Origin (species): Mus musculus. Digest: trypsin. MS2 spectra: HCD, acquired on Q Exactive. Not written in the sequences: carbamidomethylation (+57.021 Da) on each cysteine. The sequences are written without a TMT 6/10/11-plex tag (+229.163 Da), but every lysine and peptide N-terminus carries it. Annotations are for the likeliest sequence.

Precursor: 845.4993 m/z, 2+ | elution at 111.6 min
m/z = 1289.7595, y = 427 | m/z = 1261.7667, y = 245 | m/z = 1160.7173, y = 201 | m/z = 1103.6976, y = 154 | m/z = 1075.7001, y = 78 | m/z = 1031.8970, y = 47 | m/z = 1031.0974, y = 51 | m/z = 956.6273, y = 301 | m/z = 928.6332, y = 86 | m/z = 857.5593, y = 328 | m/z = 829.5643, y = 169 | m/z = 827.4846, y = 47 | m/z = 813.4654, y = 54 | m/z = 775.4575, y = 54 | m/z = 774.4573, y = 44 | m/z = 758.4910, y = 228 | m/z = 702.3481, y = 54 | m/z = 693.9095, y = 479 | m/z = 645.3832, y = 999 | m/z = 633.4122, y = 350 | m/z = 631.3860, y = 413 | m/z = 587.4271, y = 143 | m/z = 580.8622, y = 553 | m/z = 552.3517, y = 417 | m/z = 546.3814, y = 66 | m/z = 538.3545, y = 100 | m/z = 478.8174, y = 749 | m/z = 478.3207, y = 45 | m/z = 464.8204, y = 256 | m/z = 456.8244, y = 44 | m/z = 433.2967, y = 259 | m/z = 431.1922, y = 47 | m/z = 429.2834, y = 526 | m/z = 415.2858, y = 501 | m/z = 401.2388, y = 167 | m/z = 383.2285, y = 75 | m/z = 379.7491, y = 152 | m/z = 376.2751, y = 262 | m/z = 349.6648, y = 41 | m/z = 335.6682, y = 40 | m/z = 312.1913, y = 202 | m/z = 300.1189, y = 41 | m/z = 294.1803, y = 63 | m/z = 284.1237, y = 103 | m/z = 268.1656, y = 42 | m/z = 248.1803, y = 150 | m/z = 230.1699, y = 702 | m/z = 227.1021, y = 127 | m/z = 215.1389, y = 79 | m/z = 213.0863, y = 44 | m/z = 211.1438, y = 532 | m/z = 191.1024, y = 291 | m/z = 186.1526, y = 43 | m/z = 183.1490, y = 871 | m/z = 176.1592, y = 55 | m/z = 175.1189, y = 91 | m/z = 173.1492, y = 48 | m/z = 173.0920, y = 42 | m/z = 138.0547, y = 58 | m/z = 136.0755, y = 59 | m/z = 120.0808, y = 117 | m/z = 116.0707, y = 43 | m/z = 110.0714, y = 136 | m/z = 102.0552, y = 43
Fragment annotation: 191.1024 is y2 | 401.2388 is y4 | 587.4271 is b1 | 758.4910 is b3 | 857.5593 is b4 | 956.6273 is b5 | 1103.6976 is b6 | 552.3517 is b6 2+ | 1160.7173 is b7 | 580.8622 is b7 2+ | 1289.7595 is b8 | 645.3832 is b8 2+ | 693.9095 is b9 2+ | 173.0920 is y2-H2O | 383.2285 is y4-H2O | 829.5643 is a4 | 928.6332 is a5 | 1075.7001 is a6 | 1261.7667 is a8 | 284.1237 is int. GEP | 294.1803 is int. PIT-H2O | 312.1913 is int. PIT | 431.1922 is int. FGEP | 102.0552 is Imm-E | 120.0808 is Imm-F | 230.1699 is cleaved tag
Suggested sequence: KGNVVFGEPITA (prob. 0.99)
Chemical formula: C72[13C]8H130N16[15N]2O21
Calculated monoisotopic mass: 1688.9867 Da
Error: -1.6 ppm
Explained intensity: 50%
Bonds covered: 9 of 11
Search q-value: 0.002
Neutral mass: 1688.984 Da
Residues whose order the peaks leave open: G2-N3, T11-A12